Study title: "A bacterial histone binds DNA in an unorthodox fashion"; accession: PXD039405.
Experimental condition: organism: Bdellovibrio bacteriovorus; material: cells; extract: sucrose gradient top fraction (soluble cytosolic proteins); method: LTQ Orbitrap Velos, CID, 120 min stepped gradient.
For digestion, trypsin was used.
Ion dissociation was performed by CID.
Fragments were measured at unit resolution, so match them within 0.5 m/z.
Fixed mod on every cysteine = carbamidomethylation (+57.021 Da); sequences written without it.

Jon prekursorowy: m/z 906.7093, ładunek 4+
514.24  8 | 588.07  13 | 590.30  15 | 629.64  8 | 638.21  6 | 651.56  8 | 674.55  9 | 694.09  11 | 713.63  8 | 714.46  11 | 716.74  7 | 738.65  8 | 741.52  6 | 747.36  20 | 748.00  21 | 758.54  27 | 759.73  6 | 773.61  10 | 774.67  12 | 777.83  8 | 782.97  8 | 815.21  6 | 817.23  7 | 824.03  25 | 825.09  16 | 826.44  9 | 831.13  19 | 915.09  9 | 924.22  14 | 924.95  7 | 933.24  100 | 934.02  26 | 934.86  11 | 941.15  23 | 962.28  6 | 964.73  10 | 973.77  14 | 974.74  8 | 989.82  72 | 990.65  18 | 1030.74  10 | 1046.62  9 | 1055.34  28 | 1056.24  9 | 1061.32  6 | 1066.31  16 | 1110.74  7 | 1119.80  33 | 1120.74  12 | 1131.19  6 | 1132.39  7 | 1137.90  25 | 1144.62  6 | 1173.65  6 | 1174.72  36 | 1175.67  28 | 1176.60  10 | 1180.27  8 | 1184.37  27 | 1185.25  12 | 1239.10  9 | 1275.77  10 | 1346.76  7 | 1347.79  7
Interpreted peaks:
- 514.24: y5
- 714.46: y7
- 1174.72: y11
- 1275.77: y12
- 1346.76: y13
- 782.97: y15++
- 933.24: y18++
- 989.82: y19++
- 1055.34: y20++
- 1119.80: y21++
- 1184.37: y22++
- 1144.62: b10
- 694.09: b12++
- 758.54: b13++
- 824.03: b14++
- 973.77: b17++
- 1030.74: b18++
- 1066.31: b19++
- 1110.74: y21-H2O++
- 915.09: b16-H2O++
- 924.22: b16++ or y18-H2O++
- 1175.67: y11 iso1
- 1347.79: y13 iso1
Call: VDPELHIPENIEEMLSVNAFATPTFDAEPAAKK
Reliability: 99%
Elemental formula: C162H251N39O53S; Cleavages seen: 14 of 32; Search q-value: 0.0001; Precursor neutral mass: 3622.808 Da; Residues whose order the peaks leave open: V1-N10, S16-V17, P23-D26, A27-E28, P29-K33